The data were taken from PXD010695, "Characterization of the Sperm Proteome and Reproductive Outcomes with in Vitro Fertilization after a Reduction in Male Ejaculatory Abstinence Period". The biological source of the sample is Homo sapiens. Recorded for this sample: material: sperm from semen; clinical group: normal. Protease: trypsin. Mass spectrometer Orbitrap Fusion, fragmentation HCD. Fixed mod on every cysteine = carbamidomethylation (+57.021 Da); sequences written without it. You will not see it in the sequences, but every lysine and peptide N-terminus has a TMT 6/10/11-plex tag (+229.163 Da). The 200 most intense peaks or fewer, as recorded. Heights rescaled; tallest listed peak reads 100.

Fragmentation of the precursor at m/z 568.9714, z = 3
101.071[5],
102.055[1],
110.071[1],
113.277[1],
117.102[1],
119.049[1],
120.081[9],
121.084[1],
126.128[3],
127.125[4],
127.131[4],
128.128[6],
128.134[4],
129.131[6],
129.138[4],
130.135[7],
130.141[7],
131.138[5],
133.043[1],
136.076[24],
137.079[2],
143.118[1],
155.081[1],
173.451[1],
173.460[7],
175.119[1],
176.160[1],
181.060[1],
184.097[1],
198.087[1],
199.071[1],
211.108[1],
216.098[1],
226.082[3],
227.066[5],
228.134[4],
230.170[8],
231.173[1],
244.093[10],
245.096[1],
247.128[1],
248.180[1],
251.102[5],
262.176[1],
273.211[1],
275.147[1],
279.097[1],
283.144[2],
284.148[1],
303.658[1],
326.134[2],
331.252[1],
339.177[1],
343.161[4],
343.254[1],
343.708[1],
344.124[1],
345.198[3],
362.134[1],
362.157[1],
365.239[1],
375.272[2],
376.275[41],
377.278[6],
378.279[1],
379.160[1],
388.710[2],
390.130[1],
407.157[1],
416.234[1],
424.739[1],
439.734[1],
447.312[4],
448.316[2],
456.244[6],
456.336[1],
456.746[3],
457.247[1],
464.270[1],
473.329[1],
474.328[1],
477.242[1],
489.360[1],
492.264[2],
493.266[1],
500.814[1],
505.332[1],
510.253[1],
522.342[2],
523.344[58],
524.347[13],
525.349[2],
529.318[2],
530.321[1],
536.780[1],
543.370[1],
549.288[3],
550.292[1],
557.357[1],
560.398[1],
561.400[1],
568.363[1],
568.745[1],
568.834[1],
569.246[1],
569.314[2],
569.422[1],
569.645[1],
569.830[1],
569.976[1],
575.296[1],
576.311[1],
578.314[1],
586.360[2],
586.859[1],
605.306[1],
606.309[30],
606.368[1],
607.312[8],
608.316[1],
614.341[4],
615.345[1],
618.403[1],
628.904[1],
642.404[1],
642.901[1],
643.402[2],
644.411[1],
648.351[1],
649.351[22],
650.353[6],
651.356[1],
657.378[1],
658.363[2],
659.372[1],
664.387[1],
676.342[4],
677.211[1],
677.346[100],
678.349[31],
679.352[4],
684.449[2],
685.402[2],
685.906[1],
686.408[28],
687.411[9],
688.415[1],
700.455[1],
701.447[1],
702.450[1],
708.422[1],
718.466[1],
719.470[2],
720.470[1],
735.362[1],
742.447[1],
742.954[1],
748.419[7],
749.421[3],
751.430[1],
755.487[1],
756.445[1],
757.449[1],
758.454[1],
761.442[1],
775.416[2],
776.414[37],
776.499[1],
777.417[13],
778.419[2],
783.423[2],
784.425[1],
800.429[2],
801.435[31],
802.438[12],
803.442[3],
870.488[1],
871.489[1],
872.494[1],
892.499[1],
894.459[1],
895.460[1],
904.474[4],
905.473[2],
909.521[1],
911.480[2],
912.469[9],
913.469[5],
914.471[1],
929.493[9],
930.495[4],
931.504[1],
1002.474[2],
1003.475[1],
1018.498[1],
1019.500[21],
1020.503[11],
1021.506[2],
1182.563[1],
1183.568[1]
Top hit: DFGGAVQDYFK
ID confidence: 99%
Backbone bonds with an ion: 10 of 10
Organism: Homo sapiens
Residues the ladder does not order: none
Peak labels:
677.346  b5
523.344  y2
376.275  y1
776.414  b6
801.435  y4
678.349  b5 13C
606.309  b4
686.408  y3
136.076  immonium Y
649.351  a5
1019.500  b8
524.347  y2 13C
777.417  b6 13C
802.438  y4 13C
1020.503  b8 13C
244.093  int(QD)
912.469  y5-17
929.493  y5
120.081  immonium F
687.411  y3 13C
230.170  cleaved tag
607.312  b4 13C
130.135  tag reporter
130.141  tag reporter
748.419  a6
377.278  y1 13C
456.244  y5-18(2+)
129.131  tag reporter
128.128  tag reporter
650.353  a5 13C
101.071  immonium Q
131.138  tag reporter
913.469  y5-17 13C
251.102  int(DY-28)
127.131  tag reporter
128.134  tag reporter
679.352  b5 13C2
127.125  tag reporter
904.474  b7
930.495  y5 13C
343.161  int(VQD)
228.134  int(VQ)
129.138  tag reporter
345.198  b1
803.442  y4 13C2
126.128  tag reporter
456.746  y5-18(2+) 13C
749.421  a6 13C
549.288  b3
1021.506  b8 13C2
1002.474  b8-17
492.264  b2
778.419  b6 13C2
905.473  b7 13C
137.079  immonium Y 13C
783.423  y4-18
525.349  y2 13C2
911.480  y5-18
578.314  a4
407.157  int(QDY)
688.415  y3 13C2
216.098  int(QD-28)
1182.563  b9
231.173  cleaved tag 13C
279.097  int(DY)
457.247  y5-18(2+) 13C2
1183.568  b9 13C
245.096  int(QD) 13C
651.356  a5 13C2
464.270  a2
914.471  y5-17 13C2
608.316  b4 13C2
931.504  y5 13C2
550.292  b3 13C
121.084  immonium F 13C
784.425  y4-18 13C
262.176  y2(2+)
1003.475  b8-17 13C
493.266  b2 13C
505.332  y2-18
343.708  y3(2+)
378.279  y1 13C2